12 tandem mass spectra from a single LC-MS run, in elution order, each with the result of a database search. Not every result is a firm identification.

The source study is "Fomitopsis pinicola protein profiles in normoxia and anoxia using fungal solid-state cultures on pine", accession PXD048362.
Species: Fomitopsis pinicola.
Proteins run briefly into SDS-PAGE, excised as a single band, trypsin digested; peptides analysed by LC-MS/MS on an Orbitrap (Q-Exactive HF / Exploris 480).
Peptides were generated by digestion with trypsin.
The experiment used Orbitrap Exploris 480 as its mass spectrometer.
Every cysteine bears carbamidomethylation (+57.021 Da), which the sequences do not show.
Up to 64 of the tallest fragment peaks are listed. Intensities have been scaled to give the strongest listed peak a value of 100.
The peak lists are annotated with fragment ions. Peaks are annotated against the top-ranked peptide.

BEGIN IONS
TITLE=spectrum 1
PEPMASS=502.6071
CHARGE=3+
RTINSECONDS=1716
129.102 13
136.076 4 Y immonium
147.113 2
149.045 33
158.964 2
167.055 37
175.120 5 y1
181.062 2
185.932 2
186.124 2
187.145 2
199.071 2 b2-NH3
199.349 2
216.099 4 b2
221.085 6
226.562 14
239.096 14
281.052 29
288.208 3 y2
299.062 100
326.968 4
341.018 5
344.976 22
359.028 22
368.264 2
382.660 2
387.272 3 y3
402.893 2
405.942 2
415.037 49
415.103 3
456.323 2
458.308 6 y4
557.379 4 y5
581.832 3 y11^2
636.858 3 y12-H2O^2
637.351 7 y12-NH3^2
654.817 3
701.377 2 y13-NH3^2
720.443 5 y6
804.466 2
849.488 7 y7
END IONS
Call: SQQGAGKEYVAVLR 0.90
Calculated monoisotopic mass: 1504.7998 Da
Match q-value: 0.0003
Order not shown by the fragments: S1-Q2, G4-K7

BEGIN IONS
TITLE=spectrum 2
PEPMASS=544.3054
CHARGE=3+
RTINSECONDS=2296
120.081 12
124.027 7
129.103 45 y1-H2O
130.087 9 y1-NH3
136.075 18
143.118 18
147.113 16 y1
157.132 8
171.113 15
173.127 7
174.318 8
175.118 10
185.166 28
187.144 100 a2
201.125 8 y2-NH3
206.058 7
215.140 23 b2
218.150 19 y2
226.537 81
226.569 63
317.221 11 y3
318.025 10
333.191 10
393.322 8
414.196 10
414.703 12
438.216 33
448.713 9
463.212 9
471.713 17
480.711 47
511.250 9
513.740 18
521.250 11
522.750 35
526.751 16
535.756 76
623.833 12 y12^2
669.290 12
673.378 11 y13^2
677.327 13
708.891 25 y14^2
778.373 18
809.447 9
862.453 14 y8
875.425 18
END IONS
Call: TLAVNAAKDSTELVAK 0.90
Calculated monoisotopic mass: 1629.8938 Da
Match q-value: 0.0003
Order not shown by the fragments: T1-L2, N5-K8, D9-L13

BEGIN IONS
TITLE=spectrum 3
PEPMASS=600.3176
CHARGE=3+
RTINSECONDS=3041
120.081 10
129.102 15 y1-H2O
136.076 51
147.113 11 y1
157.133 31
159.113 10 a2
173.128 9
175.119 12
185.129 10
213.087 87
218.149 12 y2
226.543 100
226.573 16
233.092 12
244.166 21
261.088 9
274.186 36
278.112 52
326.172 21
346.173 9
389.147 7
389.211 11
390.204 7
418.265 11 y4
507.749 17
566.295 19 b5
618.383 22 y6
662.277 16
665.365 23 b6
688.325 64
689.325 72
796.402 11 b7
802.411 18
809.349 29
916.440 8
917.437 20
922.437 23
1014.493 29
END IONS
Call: SVLHEVMEQQTVSIAK 0.90
Calculated monoisotopic mass: 1797.9295 Da
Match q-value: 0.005
Order not shown by the fragments: S1-E5, E8-Q10, T11-V12, S13-I14

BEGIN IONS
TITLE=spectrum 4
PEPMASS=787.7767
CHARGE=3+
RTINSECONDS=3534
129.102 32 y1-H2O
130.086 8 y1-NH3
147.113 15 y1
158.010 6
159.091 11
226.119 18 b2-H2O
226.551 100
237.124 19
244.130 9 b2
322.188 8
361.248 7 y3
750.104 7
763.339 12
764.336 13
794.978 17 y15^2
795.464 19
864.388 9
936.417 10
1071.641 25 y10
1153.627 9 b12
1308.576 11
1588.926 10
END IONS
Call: DKSNGATVPIGIHPSNVVITTIK 0.90
Calculated monoisotopic mass: 2360.3064 Da
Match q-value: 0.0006
Order not shown by the fragments: D1-K2, S3-V8, P9-I12, P14-T20, T21-I22

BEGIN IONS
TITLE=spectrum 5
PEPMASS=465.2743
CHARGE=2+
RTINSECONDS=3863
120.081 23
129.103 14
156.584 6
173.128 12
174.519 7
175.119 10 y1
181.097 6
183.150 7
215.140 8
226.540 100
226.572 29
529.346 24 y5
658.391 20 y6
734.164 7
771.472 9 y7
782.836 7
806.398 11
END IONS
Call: ASLEALLGR 0.99
Calculated monoisotopic mass: 928.5342 Da
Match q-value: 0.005
Order not shown by the fragments: A1-S2, A5-G8

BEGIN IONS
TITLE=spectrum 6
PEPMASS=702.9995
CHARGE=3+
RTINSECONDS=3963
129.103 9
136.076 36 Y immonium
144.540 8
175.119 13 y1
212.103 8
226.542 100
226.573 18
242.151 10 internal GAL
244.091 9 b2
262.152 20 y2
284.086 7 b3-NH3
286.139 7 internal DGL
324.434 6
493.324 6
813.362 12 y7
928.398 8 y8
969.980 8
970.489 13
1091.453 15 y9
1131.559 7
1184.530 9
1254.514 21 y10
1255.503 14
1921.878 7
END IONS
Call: QDGLVGALVYYDGQHNDSR 0.90
Calculated monoisotopic mass: 2105.9766 Da
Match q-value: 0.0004
Order not shown by the fragments: Q1-D2, G3-V9, G13-D17

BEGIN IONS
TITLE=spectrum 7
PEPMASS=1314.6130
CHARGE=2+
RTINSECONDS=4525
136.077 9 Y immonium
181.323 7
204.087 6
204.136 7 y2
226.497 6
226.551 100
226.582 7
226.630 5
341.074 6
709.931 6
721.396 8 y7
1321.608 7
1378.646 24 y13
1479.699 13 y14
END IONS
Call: EVYEGEVTELTPTESENPLSGYGK 0.60

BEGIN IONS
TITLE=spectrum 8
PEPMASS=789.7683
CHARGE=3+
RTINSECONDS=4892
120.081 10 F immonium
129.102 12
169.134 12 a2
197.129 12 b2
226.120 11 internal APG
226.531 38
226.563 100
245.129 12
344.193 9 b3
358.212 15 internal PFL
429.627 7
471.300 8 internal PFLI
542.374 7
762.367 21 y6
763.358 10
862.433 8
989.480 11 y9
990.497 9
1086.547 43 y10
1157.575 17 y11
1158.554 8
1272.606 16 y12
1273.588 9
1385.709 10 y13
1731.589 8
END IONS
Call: VPFLILGNKIDAPGAVSEEELR 0.90
Calculated monoisotopic mass: 2366.2846 Da
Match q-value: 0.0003
Order not shown by the fragments: V1-P2, L4-K9, G14-V16, S17-R22

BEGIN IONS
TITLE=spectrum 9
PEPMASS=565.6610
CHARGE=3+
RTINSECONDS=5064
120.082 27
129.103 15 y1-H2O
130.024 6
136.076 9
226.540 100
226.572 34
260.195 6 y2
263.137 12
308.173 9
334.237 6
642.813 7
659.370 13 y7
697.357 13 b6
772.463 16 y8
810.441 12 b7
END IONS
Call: DLKPENILLDAGGVLK 0.90
Calculated monoisotopic mass: 1693.9614 Da
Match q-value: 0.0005
Order not shown by the fragments: D1-N6, D10-V14, L15-K16

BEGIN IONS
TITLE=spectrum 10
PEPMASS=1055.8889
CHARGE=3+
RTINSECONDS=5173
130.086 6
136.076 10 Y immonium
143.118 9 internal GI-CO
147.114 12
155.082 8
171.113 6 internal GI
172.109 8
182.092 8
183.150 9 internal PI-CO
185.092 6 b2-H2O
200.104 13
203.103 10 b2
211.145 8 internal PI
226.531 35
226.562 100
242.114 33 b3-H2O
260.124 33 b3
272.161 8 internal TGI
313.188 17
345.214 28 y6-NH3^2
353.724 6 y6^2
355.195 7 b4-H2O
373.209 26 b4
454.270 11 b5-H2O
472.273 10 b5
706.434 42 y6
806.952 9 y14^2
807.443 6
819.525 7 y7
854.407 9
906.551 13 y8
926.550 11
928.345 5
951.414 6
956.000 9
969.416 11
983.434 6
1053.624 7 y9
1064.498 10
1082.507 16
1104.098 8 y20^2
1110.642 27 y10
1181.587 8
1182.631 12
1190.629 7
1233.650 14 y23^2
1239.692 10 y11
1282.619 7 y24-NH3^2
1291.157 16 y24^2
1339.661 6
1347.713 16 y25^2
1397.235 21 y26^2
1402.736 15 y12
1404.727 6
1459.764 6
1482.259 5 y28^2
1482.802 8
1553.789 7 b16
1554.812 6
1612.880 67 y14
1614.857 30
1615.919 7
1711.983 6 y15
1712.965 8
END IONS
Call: TTGIVLDSGDGVTHTVPIYEGFSLPHAILR 0.99
Calculated monoisotopic mass: 3164.6506 Da
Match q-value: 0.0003
Order not shown by the fragments: S8-D10, G11-T15, P17-I18, P25-R30

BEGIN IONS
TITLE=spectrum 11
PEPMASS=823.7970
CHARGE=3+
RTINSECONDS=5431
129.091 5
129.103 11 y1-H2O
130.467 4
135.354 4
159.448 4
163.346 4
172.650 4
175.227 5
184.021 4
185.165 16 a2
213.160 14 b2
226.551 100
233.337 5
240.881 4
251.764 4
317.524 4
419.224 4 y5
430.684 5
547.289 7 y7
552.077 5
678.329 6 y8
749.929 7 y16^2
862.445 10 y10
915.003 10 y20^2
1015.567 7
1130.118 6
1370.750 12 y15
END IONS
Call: VILDSISGSVKPGQLLAIMGASGAGK 0.90
Calculated monoisotopic mass: 2468.3672 Da
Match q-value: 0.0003
Order not shown by the fragments: V1-I2, L3-I6, S7-V10, P12-L16, A17-I18, G20-A21, S22-K26

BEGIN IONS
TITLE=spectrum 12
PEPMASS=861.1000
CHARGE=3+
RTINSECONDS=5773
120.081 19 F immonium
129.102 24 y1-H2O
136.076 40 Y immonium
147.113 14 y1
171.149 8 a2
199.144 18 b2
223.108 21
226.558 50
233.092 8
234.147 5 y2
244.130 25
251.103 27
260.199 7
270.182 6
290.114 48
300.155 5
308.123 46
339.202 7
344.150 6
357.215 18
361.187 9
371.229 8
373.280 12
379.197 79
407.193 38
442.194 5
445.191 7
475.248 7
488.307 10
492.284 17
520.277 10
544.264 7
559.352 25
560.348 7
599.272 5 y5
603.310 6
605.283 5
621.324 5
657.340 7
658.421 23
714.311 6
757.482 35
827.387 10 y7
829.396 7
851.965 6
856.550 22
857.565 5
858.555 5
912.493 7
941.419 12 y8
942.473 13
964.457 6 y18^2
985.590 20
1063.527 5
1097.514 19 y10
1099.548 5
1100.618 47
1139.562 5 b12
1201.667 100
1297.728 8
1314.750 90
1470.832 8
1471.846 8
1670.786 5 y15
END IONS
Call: VVISAPSADAPMFVVGVNLDSYDSK 0.90
Calculated monoisotopic mass: 2580.2782 Da
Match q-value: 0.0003
Order not shown by the fragments: I3-S7, A8-A10, P11-M12, F13-V15, G16-V17, L19-D20, S21-D23
Another precursor seems to contribute: YSGILTDEAIVADLLK, charge 2, m/z 860.97; its peaks: 251.103 b2, 260.199 y2, 308.123 b3, 373.280 y3, 488.307 y4, 1063.527 b10